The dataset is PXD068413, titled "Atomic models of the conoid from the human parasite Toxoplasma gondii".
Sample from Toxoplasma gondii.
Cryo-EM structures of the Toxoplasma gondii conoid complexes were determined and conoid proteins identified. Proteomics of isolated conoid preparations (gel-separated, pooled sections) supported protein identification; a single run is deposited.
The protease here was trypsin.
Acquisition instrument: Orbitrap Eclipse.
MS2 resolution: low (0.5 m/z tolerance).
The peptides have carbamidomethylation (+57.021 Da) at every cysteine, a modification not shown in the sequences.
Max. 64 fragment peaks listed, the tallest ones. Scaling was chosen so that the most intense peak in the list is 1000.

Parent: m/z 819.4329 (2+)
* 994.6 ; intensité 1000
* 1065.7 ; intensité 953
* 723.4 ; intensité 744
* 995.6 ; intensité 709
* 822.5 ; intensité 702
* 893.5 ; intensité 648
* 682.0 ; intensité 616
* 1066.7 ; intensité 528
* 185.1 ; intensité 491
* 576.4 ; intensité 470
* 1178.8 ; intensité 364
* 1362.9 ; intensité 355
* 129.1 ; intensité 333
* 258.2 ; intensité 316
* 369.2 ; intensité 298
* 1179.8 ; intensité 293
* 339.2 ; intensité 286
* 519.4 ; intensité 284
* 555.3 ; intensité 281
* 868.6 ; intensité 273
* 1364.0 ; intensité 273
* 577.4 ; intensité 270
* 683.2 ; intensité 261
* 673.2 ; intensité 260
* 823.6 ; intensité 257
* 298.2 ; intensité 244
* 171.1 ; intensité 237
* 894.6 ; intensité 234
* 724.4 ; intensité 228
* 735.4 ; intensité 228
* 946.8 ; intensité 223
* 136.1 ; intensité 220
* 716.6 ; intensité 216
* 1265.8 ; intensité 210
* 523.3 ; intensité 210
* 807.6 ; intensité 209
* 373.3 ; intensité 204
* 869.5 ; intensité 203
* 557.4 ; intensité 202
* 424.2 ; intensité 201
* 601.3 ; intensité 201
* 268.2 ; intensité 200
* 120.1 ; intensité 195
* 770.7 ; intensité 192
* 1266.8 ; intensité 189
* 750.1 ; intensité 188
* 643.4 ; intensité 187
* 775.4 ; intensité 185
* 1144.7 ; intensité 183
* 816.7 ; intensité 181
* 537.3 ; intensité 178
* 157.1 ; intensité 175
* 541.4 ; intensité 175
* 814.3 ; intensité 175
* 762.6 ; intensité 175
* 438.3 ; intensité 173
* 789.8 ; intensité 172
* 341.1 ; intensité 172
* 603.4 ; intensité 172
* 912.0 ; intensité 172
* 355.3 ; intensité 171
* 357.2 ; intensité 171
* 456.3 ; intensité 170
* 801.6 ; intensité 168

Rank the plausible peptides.
STSPSLATAVFGGMAIK
Confidence in the match: 0.99

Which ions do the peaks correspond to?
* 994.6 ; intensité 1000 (y10)
* 1065.7 ; intensité 953 (y11)
* 723.4 ; intensité 744 (y7)
* 995.6 ; intensité 709 (y10 isotope)
* 822.5 ; intensité 702 (y8)
* 893.5 ; intensité 648 (y9)
* 682.0 ; intensité 616 (y14++)
* 1066.7 ; intensité 528 (y11 isotope)
* 185.1 ; intensité 491 (?)
* 576.4 ; intensité 470 (y6)
* 1178.8 ; intensité 364 (y12)
* 1362.9 ; intensité 355 (y14)
* 129.1 ; intensité 333 (y1-H2O)
* 258.2 ; intensité 316 (b3-H2O)
* 369.2 ; intensité 298 (?)
* 1179.8 ; intensité 293 (y12 isotope)
* 339.2 ; intensité 286 (?)
* 519.4 ; intensité 284 (y5)
* 555.3 ; intensité 281 (b6-H2O)
* 868.6 ; intensité 273 (?)
* 1364.0 ; intensité 273 (y14 isotope)
* 577.4 ; intensité 270 (?)
* 683.2 ; intensité 261 (?)
* 673.2 ; intensité 260 (?)
* 823.6 ; intensité 257 (y8 isotope)
* 298.2 ; intensité 244 (?)
* 171.1 ; intensité 237 (b2-H2O)
* 894.6 ; intensité 234 (y9 isotope)
* 724.4 ; intensité 228 (y7 isotope)
* 735.4 ; intensité 228 (?)
* 946.8 ; intensité 223 (?)
* 136.1 ; intensité 220 (?)
* 716.6 ; intensité 216 (?)
* 1265.8 ; intensité 210 (y13)
* 523.3 ; intensité 210 (?)
* 807.6 ; intensité 209 (?)
* 373.3 ; intensité 204 (b4)
* 869.5 ; intensité 203 (?)
* 557.4 ; intensité 202 (?)
* 424.2 ; intensité 201 (?)
* 601.3 ; intensité 201 (?)
* 268.2 ; intensité 200 (?)
* 120.1 ; intensité 195 (immonium F)
* 770.7 ; intensité 192 (?)
* 1266.8 ; intensité 189 (y13 isotope)
* 750.1 ; intensité 188 (?)
* 643.4 ; intensité 187 (?)
* 775.4 ; intensité 185 (?)
* 1144.7 ; intensité 183 (?)
* 816.7 ; intensité 181 (?)
* 537.3 ; intensité 178 (?)
* 157.1 ; intensité 175 (?)
* 541.4 ; intensité 175 (?)
* 814.3 ; intensité 175 (?)
* 762.6 ; intensité 175 (?)
* 438.3 ; intensité 173 (?)
* 789.8 ; intensité 172 (?)
* 341.1 ; intensité 172 (?)
* 603.4 ; intensité 172 (?)
* 912.0 ; intensité 172 (?)
* 355.3 ; intensité 171 (b4-H2O)
* 357.2 ; intensité 171 (?)
* 456.3 ; intensité 170 (?)
* 801.6 ; intensité 168 (?)